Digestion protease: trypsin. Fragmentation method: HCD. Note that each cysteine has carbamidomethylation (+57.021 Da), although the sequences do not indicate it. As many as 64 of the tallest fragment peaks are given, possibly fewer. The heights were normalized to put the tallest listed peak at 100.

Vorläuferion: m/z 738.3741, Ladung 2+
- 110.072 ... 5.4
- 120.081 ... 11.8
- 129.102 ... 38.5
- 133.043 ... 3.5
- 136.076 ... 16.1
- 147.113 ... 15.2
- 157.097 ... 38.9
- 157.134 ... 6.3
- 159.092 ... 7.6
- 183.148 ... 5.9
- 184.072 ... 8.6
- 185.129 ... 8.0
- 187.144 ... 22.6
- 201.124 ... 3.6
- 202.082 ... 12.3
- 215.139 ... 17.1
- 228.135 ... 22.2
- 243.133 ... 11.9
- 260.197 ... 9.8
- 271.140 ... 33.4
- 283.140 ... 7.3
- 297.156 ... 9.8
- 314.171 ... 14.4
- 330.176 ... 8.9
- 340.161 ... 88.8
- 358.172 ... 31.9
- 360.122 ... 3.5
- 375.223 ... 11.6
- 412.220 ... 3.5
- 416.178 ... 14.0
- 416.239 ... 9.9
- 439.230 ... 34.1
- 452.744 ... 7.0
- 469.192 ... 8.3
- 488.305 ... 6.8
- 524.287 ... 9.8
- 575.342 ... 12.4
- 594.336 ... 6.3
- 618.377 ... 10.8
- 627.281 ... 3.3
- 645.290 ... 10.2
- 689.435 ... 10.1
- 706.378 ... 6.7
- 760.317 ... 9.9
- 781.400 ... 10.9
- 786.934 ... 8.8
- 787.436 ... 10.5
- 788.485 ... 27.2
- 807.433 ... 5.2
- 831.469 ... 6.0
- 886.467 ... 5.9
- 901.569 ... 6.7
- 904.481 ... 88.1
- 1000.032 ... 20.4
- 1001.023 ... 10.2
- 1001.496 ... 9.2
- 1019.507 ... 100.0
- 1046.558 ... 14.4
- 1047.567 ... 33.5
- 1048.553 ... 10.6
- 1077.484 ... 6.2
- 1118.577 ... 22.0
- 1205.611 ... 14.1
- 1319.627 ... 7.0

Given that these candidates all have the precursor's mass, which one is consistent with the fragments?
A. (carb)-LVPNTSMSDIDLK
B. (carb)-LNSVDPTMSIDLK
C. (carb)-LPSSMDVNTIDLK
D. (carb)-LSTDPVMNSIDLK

Pick B, (carb)-LNSVDPTMSIDLK. Per candidate, the matched b and y ions number 6 for A, 15 for B, 7 for C and 7 for D.

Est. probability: 0.99
Peak assignments: 1019.51 y9+, 340.16 b3-H2O+, 904.48 y8+, 157.10 b1+, 129.10 a1+, 439.23 b4-H2O+, 271.14 b2+, 358.17 b3+, 1118.58 y10+, 147.11 y1+, 1205.61 y11+, 416.18 internal-NSVD, 575.34 y5+, 202.08 internal-NS, 375.22 y3+, 645.29 internal-PTMSID, 260.20 y2+, 1001.50 y9-H2O+, 330.18 a3+, 184.07 internal-NS-H2O, 452.74 y8++, 488.31 y4+, 706.38 y6+, 886.47 y8-H2O+, 807.43 y7+, 201.12 internal-SI